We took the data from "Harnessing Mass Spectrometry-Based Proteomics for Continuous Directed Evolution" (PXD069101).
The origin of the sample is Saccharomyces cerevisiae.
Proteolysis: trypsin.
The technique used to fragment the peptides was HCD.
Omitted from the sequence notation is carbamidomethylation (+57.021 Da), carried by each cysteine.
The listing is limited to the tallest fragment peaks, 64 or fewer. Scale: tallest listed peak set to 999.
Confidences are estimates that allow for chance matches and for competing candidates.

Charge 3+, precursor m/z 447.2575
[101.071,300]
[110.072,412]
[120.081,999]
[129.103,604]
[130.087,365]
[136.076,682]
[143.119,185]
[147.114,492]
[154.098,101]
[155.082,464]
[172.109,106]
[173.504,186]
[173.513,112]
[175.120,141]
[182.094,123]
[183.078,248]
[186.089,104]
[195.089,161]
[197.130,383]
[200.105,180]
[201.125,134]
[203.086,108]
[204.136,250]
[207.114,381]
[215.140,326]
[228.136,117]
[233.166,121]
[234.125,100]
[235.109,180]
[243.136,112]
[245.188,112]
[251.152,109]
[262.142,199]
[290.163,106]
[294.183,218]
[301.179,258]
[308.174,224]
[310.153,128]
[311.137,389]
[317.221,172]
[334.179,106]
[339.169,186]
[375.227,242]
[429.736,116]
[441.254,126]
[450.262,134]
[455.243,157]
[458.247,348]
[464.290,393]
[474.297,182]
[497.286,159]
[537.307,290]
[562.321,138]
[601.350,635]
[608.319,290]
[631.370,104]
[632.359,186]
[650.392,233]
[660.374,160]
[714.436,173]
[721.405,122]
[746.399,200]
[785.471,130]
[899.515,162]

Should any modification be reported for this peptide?
None to report.

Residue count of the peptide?
The peptide has 12 residues.

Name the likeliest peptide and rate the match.
QAQLNAIHGLFK (firm)

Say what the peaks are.
y1 = 147.114 | y2 = 294.183 | y3(2+) = 204.136 | y4 = 464.290 | y5 = 601.350 | y5(2+) = 301.179 | y6 = 714.436 | y7 = 785.471 | y8 = 899.515 | y8(2+) = 450.262 | b2 = 200.105 | y1-H2O = 129.103 | y1-NH3 = 130.087 | y10-NH3(2+) = 562.321 | b2-H2O = 182.094 | b2-NH3 = 183.078 | b3-H2O = 310.153 | b3-NH3 = 311.137 | b6-H2O = 608.319 | b7-H2O = 721.405 | b8-H2O(2+) = 429.736 | b9-H2O(2+) = 458.247 | a1 = 101.071 | a2 = 172.109 | internal NA = 186.089 | internal HG = 195.089 | internal LN = 228.136 | internal IH = 251.152 | internal IHG = 308.174 | internal HGLF = 455.243 | imm. H = 110.072 | imm. F = 120.081

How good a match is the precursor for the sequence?
With a calculated m/z of 447.2542, the error comes to +7.3 ppm.

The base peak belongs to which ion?
m/z: 120.081 | Ion: imm. F | Description: the immonium ion of phenylalanine